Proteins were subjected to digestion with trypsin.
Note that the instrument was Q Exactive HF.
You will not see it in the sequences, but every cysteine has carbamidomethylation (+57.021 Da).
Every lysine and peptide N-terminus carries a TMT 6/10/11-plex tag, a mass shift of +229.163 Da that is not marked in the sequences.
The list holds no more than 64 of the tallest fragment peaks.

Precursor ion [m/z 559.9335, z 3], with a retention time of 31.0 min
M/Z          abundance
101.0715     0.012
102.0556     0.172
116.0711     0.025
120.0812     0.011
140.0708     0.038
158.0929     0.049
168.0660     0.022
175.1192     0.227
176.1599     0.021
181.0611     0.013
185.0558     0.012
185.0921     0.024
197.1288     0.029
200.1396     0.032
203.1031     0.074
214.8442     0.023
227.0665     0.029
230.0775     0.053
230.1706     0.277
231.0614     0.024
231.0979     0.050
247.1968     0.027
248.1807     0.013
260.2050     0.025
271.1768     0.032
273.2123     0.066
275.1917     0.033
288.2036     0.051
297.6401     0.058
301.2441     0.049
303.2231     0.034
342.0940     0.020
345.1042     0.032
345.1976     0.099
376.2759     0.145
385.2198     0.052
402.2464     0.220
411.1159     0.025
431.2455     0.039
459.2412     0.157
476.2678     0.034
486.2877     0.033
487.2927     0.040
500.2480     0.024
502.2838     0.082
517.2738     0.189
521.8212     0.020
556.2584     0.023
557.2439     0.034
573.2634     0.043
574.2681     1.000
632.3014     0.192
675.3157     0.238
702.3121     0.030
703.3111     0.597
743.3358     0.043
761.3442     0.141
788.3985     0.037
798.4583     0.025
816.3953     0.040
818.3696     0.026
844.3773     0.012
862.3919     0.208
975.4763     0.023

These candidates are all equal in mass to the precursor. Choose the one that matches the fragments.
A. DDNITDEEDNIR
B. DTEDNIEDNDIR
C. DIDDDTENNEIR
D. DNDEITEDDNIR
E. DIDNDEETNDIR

Option D, DNDEITEDDNIR. b and y ions matched in the spectrum: 7 for A, 6 for B, 3 for C, 13 for D and 4 for E.

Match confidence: confident
Annotated peaks:
m/z 175.1192: y1
m/z 288.2036: y2
m/z 402.2464: y3
m/z 517.2738: y4
m/z 632.3014: y5
m/z 761.3442: y6
m/z 862.3919: y7
m/z 975.4763: y8
m/z 345.1976: b1
m/z 459.2412: b2
m/z 574.2681: b3
m/z 703.3111: b4
m/z 816.3953: b5
m/z 158.0929: y1-NH3
m/z 271.1768: y2-NH3
m/z 385.2198: y3-NH3
m/z 500.2480: y4-NH3
m/z 743.3358: y6-H2O
m/z 844.3773: y7-H2O
m/z 556.2584: b3-H2O
m/z 557.2439: b3-NH3
m/z 431.2455: a2
m/z 675.3157: a4
m/z 788.3985: a5
m/z 203.1031: int TE-CO
m/z 230.0775: int ND
m/z 231.0614: int DD
m/z 231.0979: int TE
m/z 345.1042: int DDN
m/z 102.0556: imm(E)
m/z 230.1706: tag ion